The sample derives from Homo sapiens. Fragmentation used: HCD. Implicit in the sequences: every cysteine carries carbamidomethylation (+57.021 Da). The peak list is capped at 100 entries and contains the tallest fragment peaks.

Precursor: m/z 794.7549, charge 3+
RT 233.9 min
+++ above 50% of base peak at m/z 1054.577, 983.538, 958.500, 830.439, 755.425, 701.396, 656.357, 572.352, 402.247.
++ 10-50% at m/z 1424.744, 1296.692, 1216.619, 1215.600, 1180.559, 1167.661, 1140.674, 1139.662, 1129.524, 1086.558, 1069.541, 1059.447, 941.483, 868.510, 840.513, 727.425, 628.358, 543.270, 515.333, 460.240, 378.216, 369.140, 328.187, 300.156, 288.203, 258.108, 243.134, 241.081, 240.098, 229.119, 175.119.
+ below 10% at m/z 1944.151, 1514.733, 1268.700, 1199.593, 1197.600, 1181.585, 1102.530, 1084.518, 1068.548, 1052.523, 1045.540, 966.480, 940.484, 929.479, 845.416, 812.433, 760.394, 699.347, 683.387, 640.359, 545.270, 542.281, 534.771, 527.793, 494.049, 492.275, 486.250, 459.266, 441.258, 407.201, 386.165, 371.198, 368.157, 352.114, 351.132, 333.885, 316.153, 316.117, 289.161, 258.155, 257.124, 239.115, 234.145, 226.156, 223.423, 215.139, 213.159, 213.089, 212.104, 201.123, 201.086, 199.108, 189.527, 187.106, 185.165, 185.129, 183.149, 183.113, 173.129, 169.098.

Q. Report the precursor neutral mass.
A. The neutral mass is 2381.243 Da, from (m/z − 1.00728) × 3.

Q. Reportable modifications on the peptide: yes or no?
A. No reportable modification.

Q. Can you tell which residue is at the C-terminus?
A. The residue is leucine or isoleucine (L/I).

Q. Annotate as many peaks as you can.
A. y2 +RL (288.203) | y3 +N (402.247) | y4 +I (515.333) | y5 +G (572.352) | y6 +E (701.396) | y7 +E (830.439) | y8 +Q (958.500) | y9 +Q (1086.558) | y10 +E (1215.600) | y13 +DAL (1514.733) | b2 +RT (258.155) | b4 +PM (486.250) | b5 +G (543.270) | b6 +I (656.357) | b7 +V (755.425) | b7++ (378.216) | b8 +L (868.510) | b9 +D (983.538) | b9++ (492.275) | b10 +A (1054.577) | b10++ (527.793) | b11 +L (1167.661) | b12 +E (1296.692) | b13 +Q (1424.744) | y6-H2O (683.387) | y7-H2O (812.433) | y8-H2O (940.484) | y8-NH3 (941.483) | y9-H2O (1068.548) | y9-NH3 (1069.541) | y9-H2O++ (534.771) | y10-H2O (1197.600) | a6 (628.358) | a7 (727.425) | a8 (840.513) | a11 (1139.662) | a12 (1268.700) | internal-AL (185.129) | internal-IV-CO (185.165) | internal-TP (199.108) | internal-LD-CO (201.123) | internal-IV (213.159) | internal-LE-CO (215.139) | internal-LD (229.119) | internal-EQ-H2O (240.098) | internal-LE (243.134) | internal-QQ (257.124) | internal-EQ (258.108) | internal-LDA (300.156) | internal-EEG (316.117) | internal-VLD (328.187) | internal-EQQ-H2O (368.157) | internal-EQQ (386.165) | internal-GINR (441.258) | a11 iso1 (1140.674)

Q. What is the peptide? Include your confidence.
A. RTPMGIVLDALEQQEEGINRL
Certainty: confident

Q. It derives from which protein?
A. PRA1 family protein 3 (ARL6IP5, O75915), residues 159 to 179.

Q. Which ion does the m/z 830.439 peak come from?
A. The annotation at m/z 830.439 is y7, which stands for the last 7 residues (EEGINRL), charge 1+.